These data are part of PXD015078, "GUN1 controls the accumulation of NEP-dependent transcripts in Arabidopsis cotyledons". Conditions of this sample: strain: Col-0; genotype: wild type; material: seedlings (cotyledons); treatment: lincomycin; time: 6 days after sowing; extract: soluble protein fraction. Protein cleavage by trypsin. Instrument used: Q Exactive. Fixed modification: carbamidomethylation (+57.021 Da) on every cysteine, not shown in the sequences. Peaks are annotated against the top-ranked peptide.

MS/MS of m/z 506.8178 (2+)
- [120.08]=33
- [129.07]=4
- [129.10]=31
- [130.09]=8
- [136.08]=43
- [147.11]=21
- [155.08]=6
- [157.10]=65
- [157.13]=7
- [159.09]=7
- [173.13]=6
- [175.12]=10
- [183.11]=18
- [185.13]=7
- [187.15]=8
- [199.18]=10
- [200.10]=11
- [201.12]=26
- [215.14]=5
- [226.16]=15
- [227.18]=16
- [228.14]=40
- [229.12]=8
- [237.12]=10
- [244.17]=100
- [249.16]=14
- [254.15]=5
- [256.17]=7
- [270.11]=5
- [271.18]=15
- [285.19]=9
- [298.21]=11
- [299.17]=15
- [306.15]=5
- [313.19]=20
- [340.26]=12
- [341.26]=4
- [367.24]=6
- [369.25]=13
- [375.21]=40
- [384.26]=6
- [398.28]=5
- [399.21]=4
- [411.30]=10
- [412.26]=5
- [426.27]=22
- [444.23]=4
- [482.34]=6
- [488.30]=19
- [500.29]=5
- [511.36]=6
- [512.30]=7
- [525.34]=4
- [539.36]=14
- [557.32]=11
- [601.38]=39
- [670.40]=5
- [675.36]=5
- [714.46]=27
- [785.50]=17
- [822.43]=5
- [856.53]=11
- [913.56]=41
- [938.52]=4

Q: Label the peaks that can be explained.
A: y1 +K 147.11 | y2 +P 244.17 | y3 +M 375.21 | y4 +I 488.30 | y5 +L 601.38 | y6 +I 714.46 | y7 +A 785.50 | y8 +A 856.53 | y9 +G 913.56 | b2 +VG 157.10 | b3 +A 228.14 | b4 +A 299.17 | b5 +I 412.26 | b6 +L 525.34 | y1-NH3 130.09 | y2-H2O 226.16 | a2 129.10 | a4 271.18 | a5 384.26 | internal-GA 129.07 | internal-AI-CO 157.13 | internal-AI 185.13 | internal-IL-CO 199.18 | internal-GAA 200.10 | internal-IL 227.18 | internal-AAI 256.17 | internal-AIL 298.21 | internal-GAAI 313.19 | internal-ILI 340.26 | internal-AAIL 369.25 | internal-AILI 411.30

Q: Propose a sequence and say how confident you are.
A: VGAAILIMPK [0.99]

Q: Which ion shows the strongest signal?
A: The peak at m/z 244.17 is y2: the last 2 residues (PK), charge 1+.

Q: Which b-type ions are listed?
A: b2, b3, b4, b5 and b6.

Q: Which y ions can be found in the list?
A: y1, y2, y3, y4, y5, y6, y7, y8 and y9.